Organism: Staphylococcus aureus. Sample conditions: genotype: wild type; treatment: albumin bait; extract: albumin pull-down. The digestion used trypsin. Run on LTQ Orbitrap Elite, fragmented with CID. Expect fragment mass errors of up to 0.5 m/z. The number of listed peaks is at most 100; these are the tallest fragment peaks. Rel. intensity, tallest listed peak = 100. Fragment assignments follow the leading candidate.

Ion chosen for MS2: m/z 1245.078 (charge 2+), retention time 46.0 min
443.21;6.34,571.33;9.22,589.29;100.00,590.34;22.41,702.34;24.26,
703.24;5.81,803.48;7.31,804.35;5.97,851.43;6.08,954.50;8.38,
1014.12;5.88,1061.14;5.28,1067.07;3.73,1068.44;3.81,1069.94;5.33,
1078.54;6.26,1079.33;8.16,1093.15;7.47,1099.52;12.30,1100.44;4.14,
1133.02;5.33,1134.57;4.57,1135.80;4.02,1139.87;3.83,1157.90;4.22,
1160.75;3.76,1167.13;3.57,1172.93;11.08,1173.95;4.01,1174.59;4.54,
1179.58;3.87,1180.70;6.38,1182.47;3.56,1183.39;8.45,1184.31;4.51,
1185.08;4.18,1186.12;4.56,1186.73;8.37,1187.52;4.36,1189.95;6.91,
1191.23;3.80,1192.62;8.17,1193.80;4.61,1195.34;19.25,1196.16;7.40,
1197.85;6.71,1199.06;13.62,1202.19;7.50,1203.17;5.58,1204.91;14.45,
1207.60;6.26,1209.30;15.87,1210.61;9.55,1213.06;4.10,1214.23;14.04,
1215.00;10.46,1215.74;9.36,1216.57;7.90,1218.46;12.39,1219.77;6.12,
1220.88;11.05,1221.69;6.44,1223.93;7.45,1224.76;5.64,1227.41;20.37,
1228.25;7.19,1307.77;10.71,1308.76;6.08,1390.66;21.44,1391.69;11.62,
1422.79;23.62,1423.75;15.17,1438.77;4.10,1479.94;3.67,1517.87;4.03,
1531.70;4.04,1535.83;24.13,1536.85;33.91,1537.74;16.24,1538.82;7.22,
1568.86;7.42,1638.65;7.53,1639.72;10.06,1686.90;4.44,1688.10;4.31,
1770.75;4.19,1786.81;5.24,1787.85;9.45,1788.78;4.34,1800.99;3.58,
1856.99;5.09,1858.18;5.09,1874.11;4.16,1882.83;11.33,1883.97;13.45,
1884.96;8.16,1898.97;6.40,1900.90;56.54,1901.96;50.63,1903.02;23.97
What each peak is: 571.33 is y5-18, 589.29 is y5, 590.34 is y5 M+1, 702.34 is y6, 703.24 is y6 M+1, 803.48 is y7, 851.43 is b7, 954.50 is y8, 1014.12 is y17(2+), 1078.54 is y18(2+), 1099.52 is b9, 1100.44 is b9 M+1, 1182.47 is y10, 1307.77 is b11, 1308.76 is b11 M+1, 1390.66 is y12, 1391.69 is y12 M+1, 1422.79 is b12, 1423.75 is b12 M+1, 1517.87 is b13-18, 1535.83 is b13, 1537.74 is y13, 1538.82 is y13 M+1, 1686.90 is b14, 1770.75 is b15-17, 1787.85 is b15, 1788.78 is b15 M+1, 1882.83 is b16-18, 1883.97 is b16-18 M+1, 1898.97 is y16, 1900.90 is b16, 1901.96 is b16 M+1
Hits:
1. AFDEKLFTFHADIC(+47.98)TLPDTEK - 90%
PTMs: trioxidation on C14
Molecular formula: C111H165N25O38S
Theoretical neutral mass: 2488.1468 Da
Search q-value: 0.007
Source protein: Albumin (ALB, P02769)
Organism: Bos taurus